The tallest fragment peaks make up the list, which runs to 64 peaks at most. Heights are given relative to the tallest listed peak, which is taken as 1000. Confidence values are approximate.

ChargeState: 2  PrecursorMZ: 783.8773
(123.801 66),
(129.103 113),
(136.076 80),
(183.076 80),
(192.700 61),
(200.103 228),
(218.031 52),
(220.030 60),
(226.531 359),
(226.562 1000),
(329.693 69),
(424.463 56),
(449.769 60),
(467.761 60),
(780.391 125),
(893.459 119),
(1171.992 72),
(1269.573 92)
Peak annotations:
780.39: y7
893.46: y8 +L
200.10: b2 +AQ
129.10: y1-H2O
183.08: b2-NH3
Best candidate: AQVDEMLFGQDSVK, low

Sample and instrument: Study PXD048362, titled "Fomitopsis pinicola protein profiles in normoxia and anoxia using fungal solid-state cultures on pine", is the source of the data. This one is from Fomitopsis pinicola. Enzyme used for proteolysis: trypsin. Instrument: Orbitrap Exploris 480.